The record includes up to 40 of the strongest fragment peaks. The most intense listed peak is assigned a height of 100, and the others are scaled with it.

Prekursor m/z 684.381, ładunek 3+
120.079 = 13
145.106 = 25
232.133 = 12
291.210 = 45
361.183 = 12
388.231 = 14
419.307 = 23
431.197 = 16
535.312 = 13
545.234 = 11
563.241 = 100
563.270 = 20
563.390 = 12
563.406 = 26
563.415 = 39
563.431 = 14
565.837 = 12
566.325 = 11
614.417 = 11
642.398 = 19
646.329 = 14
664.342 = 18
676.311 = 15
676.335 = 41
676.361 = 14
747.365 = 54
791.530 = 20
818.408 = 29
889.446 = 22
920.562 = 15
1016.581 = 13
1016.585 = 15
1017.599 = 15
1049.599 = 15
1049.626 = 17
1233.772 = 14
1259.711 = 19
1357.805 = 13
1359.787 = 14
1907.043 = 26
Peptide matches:
1) (itraq4)-SESDLAAAIEELDK(itraq4)K(itraq4): very high
Modifications: an iTRAQ 4-plex tag on the N-terminus, an iTRAQ 4-plex tag on K14 and an iTRAQ 4-plex tag on K15 | Monoisotopic mass: 2050.1159 Da | Share of listed intensity explained: 52% | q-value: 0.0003 | Neutral mass: 2050.121 Da | Residues the ladder does not order: S1-E2, L12-D13
Annotated peaks: y1 (291.210); b2 (361.183); int. DK(itraq4) (388.231); y12+++ (535.312); b4-H2O (545.234); b4 (563.241); y2 (563.415); b5 (676.335); b6 (747.365); y4 (791.530); b7 (818.408); b8 (889.446); y5 (920.562); y6 (1049.599); y10-H2O (1357.805)

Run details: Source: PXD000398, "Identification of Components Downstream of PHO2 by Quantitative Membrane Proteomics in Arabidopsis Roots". Biological source: Arabidopsis thaliana. Sample details: material: root; fraction: SCX fraction 48. Enzyme: trypsin. Instrument of acquisition: TripleTOF 5600.